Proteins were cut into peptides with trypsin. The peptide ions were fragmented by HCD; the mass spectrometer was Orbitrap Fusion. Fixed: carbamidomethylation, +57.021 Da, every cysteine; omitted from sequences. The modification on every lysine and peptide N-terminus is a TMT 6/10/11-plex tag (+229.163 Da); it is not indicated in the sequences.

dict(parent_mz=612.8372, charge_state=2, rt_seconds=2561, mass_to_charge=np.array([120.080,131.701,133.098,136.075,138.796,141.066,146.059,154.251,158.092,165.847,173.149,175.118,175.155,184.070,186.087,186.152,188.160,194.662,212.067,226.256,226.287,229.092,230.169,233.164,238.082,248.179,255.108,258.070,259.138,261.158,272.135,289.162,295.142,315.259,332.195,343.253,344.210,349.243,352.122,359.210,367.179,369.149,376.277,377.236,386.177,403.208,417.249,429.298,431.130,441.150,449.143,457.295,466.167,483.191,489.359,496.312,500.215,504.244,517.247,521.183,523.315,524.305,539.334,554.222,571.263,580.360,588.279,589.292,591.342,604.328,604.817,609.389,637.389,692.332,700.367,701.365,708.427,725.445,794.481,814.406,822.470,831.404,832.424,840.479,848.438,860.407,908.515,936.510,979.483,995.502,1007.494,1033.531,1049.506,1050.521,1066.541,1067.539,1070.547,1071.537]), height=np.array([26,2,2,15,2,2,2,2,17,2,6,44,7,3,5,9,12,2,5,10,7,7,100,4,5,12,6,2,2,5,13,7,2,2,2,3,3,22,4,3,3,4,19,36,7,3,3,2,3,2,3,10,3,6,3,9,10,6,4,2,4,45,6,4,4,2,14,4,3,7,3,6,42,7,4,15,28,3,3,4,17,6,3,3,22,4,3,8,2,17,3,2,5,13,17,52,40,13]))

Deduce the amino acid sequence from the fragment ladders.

Precursor m/z 612.8372 at 2+ works out to 1223.660 Da neutral mass.

y series read C-terminus first; origin at water plus a proton (19.018):
y1 175.118: +156.100 = R
y2 289.162: +114.044 = N
y3 403.208: +114.046 = N
y4 517.247: +114.039 = N
y5 588.279: +71.032 = A
y6 701.365: +113.086 = L/I
y7 848.438: +147.073 = F
The gap from the last y ion to the whole peptide (MH+) is 376.23, which corresponds to F with the terminal +229.16

From the N-terminus, the b series, with one proton (1.007) as its origin:
b1 377.236: +376.229 = F with the terminal +229.16
b2 524.305: +147.069 = F
b3 637.389: +113.084 = L/I
b4 708.427: +71.038 = A
b5 822.470: +114.043 = N
b6 936.510: +114.040 = N
MH+ - H2O - last b ion: 270.15 = a mass that would fit N + R

Result: FFLANNNR, 1223.661 Da (calculated). Telling L from I takes more than these masses.

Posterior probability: 99%
Annotation: {"y1": 175.118, "y2": 289.162, "y3": 403.208, "y4": 517.247, "y5": 588.279, "y6": 701.365, "y7": 848.438, "b1": 377.236, "b2": 524.305, "b3": 637.389, "b4": 708.427, "b5": 822.470, "b6": 936.510, "y1-17": 158.092, "y2-17": 272.135, "y3-17": 386.177, "y4-17": 500.215, "y5-17": 571.263, "y7-17": 831.404, "b7-17": 1033.531, "a1": 349.243, "a2": 496.312, "a3": 609.389, "a6": 908.515, "p-17^2": 604.328, "int(AN)": 186.087, "int(NN)": 229.092, "int(FL-28)": 233.164, "int(FL)": 261.158, "int(FLA)": 332.195, "F immonium": 120.080, "intact tag": 230.169}